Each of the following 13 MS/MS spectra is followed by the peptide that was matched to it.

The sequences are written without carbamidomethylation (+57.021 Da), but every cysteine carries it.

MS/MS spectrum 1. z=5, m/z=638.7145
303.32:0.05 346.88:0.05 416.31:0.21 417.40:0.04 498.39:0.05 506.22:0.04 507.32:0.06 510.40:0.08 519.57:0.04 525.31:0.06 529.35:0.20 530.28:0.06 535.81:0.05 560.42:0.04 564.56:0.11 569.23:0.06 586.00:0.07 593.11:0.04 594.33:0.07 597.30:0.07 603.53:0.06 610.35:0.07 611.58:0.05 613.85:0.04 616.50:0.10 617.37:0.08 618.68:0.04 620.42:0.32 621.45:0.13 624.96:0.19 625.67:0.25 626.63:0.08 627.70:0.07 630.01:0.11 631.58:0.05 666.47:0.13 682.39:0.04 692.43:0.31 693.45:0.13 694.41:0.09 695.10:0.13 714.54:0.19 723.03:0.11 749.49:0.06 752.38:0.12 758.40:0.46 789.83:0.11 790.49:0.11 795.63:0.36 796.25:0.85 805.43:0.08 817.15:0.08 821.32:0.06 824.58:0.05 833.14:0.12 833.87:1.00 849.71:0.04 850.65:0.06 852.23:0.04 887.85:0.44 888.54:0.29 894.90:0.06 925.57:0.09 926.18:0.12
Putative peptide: LCKPDTIHICDGSDRENEMLLYILQR (90%)
Mods: only the fixed ones; Mass error: -1.7 ppm; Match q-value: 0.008
Annotation: 303.32 y2 | 416.31 y3 | 417.40 y3 isotope | 529.35 y4 | 530.28 y4 isotope | 597.30 b5-NH3 | 692.43 y5 | 693.45 y5 isotope | 714.54 b18 3+ | 749.49 b13 2+ | 758.40 b19 3+ | 805.43 y6 | 833.87 b21 3+ | 887.85 b22 3+ | 925.57 b23 3+

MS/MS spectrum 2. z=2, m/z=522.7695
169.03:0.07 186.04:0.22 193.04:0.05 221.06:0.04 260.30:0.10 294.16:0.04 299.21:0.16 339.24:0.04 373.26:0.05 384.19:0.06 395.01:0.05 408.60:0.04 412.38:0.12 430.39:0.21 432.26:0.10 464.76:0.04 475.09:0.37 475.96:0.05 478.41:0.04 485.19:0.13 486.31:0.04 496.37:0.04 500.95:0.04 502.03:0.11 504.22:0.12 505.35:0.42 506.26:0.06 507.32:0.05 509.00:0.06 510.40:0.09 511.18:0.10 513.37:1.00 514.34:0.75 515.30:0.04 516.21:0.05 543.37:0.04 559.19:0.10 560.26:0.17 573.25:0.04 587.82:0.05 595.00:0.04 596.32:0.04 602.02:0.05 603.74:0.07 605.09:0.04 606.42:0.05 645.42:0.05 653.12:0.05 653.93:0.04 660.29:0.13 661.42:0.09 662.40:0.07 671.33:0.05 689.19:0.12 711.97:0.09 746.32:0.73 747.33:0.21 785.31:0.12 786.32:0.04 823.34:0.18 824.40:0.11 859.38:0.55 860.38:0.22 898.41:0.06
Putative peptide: GQLGEQGDLK (99%)
Mods: none; Mass error: -0.3 ppm; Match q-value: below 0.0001
Annotation: 169.03 b2-NH3 | 186.04 b2 | 260.30 y2 | 299.21 b3 | 339.24 b4-NH3 | 430.39 y8 2+ | 432.26 y4 | 485.19 b5 | 486.31 b5 isotope | 513.37 prec-H2O 2+ | 560.26 y5 | 596.32 b6-NH3 | 671.33 y6-H2O | 689.19 y6 | 746.32 y7 | 747.33 y7 isotope | 785.31 b8 | 786.32 b8 isotope | 859.38 y8 | 860.38 y8 isotope | 898.41 b9

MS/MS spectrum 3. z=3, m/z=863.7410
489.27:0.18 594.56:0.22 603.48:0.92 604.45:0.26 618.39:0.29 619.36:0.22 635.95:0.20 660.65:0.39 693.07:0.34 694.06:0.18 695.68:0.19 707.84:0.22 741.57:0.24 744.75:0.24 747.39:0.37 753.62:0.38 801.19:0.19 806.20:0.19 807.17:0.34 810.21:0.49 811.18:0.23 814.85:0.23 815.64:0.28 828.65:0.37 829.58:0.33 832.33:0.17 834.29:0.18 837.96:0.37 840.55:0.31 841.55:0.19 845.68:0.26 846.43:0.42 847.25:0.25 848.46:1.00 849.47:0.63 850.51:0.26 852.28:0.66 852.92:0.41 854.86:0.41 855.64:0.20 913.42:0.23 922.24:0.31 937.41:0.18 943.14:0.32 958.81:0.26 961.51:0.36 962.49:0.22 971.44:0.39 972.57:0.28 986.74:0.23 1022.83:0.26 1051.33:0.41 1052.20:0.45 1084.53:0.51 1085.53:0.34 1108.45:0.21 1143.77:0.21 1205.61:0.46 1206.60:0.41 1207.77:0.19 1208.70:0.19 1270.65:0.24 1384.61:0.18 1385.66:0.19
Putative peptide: KSDDNNPSLIGENPFLTEENAER (99%)
Mods: none; Mass error: +0.8 ppm; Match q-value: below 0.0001
Annotation: 489.27 y4 | 603.48 y10 2+ | 618.39 y5 | 635.95 b12 2+ | 660.65 y11 2+ | 693.07 b13 2+ | 741.57 b14 2+ | 747.39 y6 | 753.62 y13 2+ | 810.21 y14 2+ | 814.85 b15 2+ | 848.46 y7 | 849.47 y7 isotope | 922.24 b17 2+ | 958.81 y17 2+ | 961.51 y8 | 962.49 y8 isotope | 971.44 b9 | 972.57 b9 isotope | 986.74 b18 2+ | 1051.33 b19 2+ | 1084.53 b10 | 1085.53 b10 isotope | 1108.45 y9 or b20 2+ | 1143.77 b21 2+ | 1205.61 y10 | 1206.60 y10 isotope | 1270.65 b12 | 1384.61 b13 | 1385.66 b13 isotope

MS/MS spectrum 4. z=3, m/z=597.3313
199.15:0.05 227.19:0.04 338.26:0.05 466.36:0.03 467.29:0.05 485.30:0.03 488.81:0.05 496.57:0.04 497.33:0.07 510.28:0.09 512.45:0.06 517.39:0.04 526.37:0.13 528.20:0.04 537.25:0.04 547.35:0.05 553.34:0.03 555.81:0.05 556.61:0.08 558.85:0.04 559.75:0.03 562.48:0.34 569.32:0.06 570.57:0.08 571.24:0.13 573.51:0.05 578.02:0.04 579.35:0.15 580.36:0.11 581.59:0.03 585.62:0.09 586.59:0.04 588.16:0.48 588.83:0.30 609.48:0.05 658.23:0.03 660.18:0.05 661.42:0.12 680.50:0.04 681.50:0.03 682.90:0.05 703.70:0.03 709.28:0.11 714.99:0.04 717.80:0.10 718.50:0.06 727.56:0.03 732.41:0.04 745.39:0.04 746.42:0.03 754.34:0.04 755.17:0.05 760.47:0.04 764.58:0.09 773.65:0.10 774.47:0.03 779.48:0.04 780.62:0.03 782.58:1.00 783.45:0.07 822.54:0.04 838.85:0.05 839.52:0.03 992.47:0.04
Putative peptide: IIEINNQSVVAVPHEK (99%)
Mods: none; Mass error: -0.7 ppm; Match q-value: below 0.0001
Annotation: 199.15 a2 | 227.19 b2 | 510.28 y4 | 609.48 y5 | 661.42 y12 2+ | 709.28 y13-H2O 2+ or y13-NH3 2+ | 717.80 y13 2+ | 773.65 y14-H2O 2+ | 779.48 y7 | 782.58 y14 2+ | 822.54 b15 2+

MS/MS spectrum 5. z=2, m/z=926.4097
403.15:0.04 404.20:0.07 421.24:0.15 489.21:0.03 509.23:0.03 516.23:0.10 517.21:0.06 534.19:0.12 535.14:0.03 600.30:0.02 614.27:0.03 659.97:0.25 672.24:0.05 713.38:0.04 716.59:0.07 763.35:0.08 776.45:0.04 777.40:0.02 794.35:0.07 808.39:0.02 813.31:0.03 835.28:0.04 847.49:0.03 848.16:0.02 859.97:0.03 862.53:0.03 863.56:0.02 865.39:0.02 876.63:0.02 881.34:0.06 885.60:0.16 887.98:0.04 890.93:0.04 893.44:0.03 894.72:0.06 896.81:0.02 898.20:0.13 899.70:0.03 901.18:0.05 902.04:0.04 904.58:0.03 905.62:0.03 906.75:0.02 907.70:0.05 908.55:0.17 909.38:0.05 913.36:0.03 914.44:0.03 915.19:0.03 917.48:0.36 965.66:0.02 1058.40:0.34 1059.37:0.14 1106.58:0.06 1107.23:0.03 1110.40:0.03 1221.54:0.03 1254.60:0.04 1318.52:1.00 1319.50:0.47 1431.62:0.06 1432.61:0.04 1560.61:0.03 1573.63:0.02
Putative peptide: QYEIPYPTM(ox)YSSDNK (99%)
Mods: oxidation on M9; Mass error: +0.8 ppm; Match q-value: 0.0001
Annotation: 403.15 b3-H2O | 404.20 b3-NH3 | 421.24 b3 | 516.23 b4-H2O | 534.19 b4 | 535.14 b4 isotope | 614.27 b5-NH3 | 659.97 y11 2+ | 713.38 y6 | 776.45 b6-H2O | 794.35 b6 | 862.53 y14 2+ | 917.48 prec-H2O 2+ | 1058.40 y9 | 1059.37 y9 isotope | 1221.54 y10 | 1318.52 y11 | 1319.50 y11 isotope | 1431.62 y12 | 1432.61 y12 isotope | 1560.61 y13 | 1573.63 b13-H2O

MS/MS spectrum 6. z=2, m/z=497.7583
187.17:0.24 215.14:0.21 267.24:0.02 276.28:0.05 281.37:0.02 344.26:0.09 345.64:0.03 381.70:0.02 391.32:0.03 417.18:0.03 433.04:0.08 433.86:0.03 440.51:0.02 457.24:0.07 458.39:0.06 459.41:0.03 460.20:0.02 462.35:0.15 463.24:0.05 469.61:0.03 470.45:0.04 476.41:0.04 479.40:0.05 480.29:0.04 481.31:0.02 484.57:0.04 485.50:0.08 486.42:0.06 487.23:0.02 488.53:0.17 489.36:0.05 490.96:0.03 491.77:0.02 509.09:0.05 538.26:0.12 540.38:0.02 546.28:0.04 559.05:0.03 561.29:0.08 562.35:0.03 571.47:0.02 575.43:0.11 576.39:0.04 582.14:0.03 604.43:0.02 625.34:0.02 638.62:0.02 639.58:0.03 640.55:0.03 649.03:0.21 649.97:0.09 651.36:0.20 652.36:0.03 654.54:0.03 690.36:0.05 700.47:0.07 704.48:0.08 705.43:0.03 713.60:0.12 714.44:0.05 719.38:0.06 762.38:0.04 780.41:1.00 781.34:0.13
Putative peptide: TLEIFDEK (99%)
Mods: none; Mass error: +0.2 ppm; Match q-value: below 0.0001
Annotation: 187.17 a2 | 215.14 b2 | 276.28 y2 | 344.26 b3 | 457.24 b4 | 488.53 prec-H2O 2+ | 538.26 y4 | 604.43 b5 | 651.36 y5 | 652.36 y5 isotope | 719.38 b6 | 762.38 y6-H2O | 780.41 y6 | 781.34 y6 isotope

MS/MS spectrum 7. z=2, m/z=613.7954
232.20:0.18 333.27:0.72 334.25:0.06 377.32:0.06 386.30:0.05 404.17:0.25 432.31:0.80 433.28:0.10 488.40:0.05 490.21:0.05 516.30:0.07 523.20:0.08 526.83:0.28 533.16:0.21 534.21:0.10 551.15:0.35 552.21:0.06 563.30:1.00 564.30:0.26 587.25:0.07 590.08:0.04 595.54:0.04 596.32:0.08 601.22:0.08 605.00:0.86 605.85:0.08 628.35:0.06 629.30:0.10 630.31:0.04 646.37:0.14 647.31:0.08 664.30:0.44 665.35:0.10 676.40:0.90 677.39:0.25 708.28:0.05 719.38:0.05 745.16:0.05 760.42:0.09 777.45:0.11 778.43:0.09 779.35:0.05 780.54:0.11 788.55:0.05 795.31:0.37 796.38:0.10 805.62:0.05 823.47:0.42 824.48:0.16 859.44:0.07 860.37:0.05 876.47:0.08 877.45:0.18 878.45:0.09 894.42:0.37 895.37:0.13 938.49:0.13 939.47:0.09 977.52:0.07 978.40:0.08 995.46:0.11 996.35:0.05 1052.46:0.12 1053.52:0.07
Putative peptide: SSNDFLMVTGR (99%)
Mods: none; Mass error: +0.1 ppm; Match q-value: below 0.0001
Annotation: 232.20 y2 | 333.27 y3 | 404.17 b4 | 432.31 y4 | 433.28 y4 isotope | 523.20 a5 | 526.83 y9 2+ | 533.16 b5-H2O | 551.15 b5 | 552.21 b5 isotope | 563.30 y5 | 564.30 y5 isotope | 605.00 prec-H2O 2+ | 646.37 b6-H2O | 664.30 b6 | 665.35 b6 isotope | 676.40 y6 | 677.39 y6 isotope | 795.31 b7 | 796.38 b7 isotope | 823.47 y7 | 824.48 y7 isotope | 876.47 b8-H2O | 877.45 b8-NH3 | 878.45 b8-NH3 isotope | 894.42 b8 | 895.37 b8 isotope | 938.49 y8 | 939.47 y8 isotope | 977.52 b9-H2O | 978.40 b9-NH3 | 995.46 b9 | 996.35 b9 isotope | 1052.46 b10 or y9

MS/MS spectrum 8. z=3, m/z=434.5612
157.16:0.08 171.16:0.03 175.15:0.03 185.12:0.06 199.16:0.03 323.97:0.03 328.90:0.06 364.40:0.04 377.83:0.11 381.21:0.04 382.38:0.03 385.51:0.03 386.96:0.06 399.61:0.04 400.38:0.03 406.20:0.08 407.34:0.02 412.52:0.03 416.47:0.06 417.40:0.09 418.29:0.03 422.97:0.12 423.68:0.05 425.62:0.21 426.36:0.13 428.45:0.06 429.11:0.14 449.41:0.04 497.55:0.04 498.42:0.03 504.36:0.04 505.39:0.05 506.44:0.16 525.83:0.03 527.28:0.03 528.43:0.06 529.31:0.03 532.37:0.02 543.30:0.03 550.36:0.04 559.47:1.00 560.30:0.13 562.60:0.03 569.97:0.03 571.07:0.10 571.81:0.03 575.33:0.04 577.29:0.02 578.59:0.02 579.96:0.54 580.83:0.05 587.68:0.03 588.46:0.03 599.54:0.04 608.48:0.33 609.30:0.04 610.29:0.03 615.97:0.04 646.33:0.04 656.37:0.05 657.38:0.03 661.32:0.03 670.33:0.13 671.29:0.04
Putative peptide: AIDRAEAAEEVK (99%)
Mods: none; Mass error: -0.4 ppm; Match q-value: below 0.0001
Annotation: 185.12 b2 | 504.36 y4 | 527.28 b5 | 559.47 y10 2+ | 575.33 y5 | 646.33 y6 | 656.37 b6

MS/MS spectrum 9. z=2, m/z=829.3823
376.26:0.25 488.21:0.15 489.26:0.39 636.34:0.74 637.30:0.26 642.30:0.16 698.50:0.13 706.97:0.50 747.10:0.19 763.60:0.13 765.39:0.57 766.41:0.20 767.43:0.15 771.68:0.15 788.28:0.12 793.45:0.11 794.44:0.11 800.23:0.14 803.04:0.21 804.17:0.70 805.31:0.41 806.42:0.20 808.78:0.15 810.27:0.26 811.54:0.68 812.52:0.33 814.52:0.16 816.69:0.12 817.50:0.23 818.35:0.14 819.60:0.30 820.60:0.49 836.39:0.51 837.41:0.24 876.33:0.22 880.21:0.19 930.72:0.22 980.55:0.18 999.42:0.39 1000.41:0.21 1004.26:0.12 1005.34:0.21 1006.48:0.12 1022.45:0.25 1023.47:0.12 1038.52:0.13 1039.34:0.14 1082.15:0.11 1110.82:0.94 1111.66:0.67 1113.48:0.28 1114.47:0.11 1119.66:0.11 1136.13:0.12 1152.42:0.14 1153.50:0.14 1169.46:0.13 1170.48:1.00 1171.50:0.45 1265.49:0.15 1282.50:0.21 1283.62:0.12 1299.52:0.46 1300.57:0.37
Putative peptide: MNIEGNYAEFLNSR (99%)
Mods: none; Mass error: -4.0 ppm; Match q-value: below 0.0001
Annotation: 376.26 y3 | 488.21 b4 | 489.26 y4 | 636.34 y5 | 637.30 y5 isotope | 642.30 b6-NH3 | 706.97 y12 2+ | 765.39 y6 | 766.41 y6 isotope | 820.60 prec-H2O 2+ | 836.39 y7 | 837.41 y7 isotope | 876.33 b8-NH3 | 999.42 y8 | 1000.41 y8 isotope | 1005.34 b9-NH3 | 1006.48 b9-NH3 isotope | 1022.45 b9 | 1023.47 b9 isotope | 1113.48 y9 | 1114.47 y9 isotope | 1152.42 b10-NH3 | 1169.46 b10 | 1170.48 y10 | 1171.50 y10 isotope | 1265.49 b11-NH3 | 1282.50 b11 | 1283.62 b11 isotope | 1299.52 y11 | 1300.57 y11 isotope

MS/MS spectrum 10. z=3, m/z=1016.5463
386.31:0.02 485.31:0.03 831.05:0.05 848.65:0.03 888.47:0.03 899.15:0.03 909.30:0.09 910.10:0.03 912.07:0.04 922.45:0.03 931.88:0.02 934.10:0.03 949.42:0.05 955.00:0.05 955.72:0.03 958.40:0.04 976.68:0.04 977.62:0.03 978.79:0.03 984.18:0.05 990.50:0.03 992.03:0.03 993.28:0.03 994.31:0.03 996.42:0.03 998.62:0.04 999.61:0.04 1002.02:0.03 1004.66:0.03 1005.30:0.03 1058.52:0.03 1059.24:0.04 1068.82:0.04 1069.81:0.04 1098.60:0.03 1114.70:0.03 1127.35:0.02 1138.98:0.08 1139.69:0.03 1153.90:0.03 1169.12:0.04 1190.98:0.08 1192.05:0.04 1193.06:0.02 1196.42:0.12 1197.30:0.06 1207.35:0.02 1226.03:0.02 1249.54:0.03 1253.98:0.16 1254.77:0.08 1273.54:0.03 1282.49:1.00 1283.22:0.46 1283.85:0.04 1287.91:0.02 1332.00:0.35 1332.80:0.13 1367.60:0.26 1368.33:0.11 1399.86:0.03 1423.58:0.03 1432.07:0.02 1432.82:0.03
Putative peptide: NAEAVGDDCVTVGVLYALIRPVGVFLTAK (90%)
Mods: only the fixed ones; Mass error: +0.3 ppm; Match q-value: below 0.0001
Annotation: 386.31 b4 | 485.31 b5 | 831.05 y15 2+ | 909.30 y17 2+ | 1196.42 y22 2+ | 1253.98 y23 2+ | 1282.49 y24 2+ | 1332.00 y25 2+ | 1367.60 y26 2+

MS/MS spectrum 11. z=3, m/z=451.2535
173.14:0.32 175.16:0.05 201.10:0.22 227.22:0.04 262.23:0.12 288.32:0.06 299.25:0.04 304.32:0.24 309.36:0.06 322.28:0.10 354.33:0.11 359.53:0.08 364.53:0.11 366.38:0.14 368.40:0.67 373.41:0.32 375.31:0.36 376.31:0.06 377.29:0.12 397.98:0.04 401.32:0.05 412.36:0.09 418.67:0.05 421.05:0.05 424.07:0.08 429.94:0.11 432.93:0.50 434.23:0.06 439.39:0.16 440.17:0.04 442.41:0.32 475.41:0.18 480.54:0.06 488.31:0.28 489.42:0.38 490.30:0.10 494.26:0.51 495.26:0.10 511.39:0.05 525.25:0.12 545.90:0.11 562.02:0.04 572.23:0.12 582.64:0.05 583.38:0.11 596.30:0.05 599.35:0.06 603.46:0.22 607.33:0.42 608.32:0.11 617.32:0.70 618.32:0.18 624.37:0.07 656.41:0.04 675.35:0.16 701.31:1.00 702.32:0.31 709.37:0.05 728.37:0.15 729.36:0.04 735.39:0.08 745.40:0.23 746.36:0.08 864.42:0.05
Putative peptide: KTTYLQELIDK (99%)
Mods: none; Mass error: -0.6 ppm; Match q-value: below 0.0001
Annotation: 262.23 y2 | 304.32 b5 2+ | 309.36 y5 2+ | 368.40 b6 2+ | 373.41 y6 2+ | 375.31 y3 | 376.31 y3 isotope | 429.94 y7 2+ | 432.93 b7 2+ | 488.31 y4 | 489.42 b8 2+ | 494.26 b4 | 495.26 b4 isotope | 511.39 y8 2+ | 545.90 b9 2+ | 562.02 y9 2+ | 599.35 y5-H2O | 603.46 b10 2+ or y10-H2O 2+ | 607.33 b5 | 608.32 b5 isotope | 617.32 y5 | 618.32 y5 isotope | 728.37 y6-NH3 | 729.36 y6-NH3 isotope | 735.39 b6 | 745.40 y6 | 746.36 y6 isotope | 864.42 b7

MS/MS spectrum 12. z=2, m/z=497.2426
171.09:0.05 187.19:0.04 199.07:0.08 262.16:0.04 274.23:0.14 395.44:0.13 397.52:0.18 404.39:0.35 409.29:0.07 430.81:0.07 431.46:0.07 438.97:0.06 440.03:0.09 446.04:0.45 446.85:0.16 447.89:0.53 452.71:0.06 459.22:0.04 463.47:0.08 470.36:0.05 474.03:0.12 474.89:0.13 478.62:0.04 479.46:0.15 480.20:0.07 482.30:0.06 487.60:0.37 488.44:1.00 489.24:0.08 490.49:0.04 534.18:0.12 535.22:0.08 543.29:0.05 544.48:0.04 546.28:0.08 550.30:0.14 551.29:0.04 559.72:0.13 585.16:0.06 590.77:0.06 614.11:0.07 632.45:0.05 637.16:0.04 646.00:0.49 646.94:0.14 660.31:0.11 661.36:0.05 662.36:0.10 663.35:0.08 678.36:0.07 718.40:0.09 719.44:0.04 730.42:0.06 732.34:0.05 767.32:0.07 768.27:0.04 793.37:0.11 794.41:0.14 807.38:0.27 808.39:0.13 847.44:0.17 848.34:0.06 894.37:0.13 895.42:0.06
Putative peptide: VSFNHFDK (99%)
Mods: none; Mass error: -0.9 ppm; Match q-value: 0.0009
Annotation: 187.19 b2 | 262.16 y2 | 404.39 y6 2+ | 409.29 y3 | 447.89 y7 2+ | 488.44 prec-H2O 2+ | 546.28 y4 | 585.16 b5 | 660.31 y5 | 661.36 y5 isotope | 732.34 b6 | 807.38 y6 | 808.39 y6 isotope | 847.44 b7 | 848.34 b7 isotope | 894.37 y7 | 895.42 y7 isotope

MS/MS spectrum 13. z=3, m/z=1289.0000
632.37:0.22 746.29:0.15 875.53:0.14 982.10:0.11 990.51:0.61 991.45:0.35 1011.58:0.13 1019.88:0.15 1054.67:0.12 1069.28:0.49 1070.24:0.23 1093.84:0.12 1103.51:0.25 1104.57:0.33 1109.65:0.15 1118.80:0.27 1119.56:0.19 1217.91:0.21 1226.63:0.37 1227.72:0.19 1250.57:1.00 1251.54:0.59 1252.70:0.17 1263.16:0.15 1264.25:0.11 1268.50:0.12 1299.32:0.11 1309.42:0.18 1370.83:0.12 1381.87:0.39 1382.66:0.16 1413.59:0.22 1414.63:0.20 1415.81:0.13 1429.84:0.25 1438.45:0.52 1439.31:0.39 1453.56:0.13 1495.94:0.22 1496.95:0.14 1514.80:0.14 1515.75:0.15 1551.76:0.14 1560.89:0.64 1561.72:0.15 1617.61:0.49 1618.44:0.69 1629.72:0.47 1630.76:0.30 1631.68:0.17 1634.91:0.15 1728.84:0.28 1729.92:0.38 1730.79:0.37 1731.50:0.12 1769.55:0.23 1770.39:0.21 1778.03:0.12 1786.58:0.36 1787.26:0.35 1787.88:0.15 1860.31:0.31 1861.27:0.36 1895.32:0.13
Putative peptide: TNIPFLLNVLQHDQFLSGVVDTYFIDENPQLFK (99%)
Mods: none; Mass error: +0.2 ppm; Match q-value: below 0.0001
Annotation: 632.37 y5 | 746.29 y6 | 875.53 y7 | 982.10 b17-H2O 2+ | 990.51 y8 | 991.45 y8 isotope | 1019.88 b18 2+ | 1069.28 b19 2+ | 1103.51 y9 | 1109.65 b20-H2O 2+ | 1118.80 b20 2+ | 1226.63 b22 2+ | 1250.57 y10 | 1251.54 y10 isotope | 1299.32 b23-H2O 2+ | 1370.83 y23 2+ | 1381.87 b24 2+ | 1413.59 y11 | 1414.63 y11 isotope | 1438.45 b25 2+ | 1495.94 b26 2+ | 1514.80 y12 | 1515.75 y12 isotope | 1551.76 b27-NH3 2+ or b27-H2O 2+ | 1617.61 b28 2+ | 1629.72 y13 | 1630.76 y13 isotope | 1728.84 y14 | 1729.92 b30 2+ | 1786.58 b31 2+ | 1860.31 b32 2+

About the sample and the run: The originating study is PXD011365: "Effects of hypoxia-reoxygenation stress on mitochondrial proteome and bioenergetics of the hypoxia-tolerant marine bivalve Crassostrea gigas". The biological material was derived from Magallana gigas. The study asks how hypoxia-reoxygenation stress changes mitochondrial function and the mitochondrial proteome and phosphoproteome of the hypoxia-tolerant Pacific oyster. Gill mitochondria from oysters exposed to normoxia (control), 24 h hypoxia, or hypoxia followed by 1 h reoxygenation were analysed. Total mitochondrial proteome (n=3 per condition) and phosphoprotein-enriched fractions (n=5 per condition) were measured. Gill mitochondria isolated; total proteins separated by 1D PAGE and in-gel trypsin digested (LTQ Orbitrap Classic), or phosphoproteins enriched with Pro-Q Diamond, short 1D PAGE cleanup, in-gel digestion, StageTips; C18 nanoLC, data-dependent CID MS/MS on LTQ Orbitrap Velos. Protein cleavage by trypsin. Fragment m/z values are accurate only to about 0.5.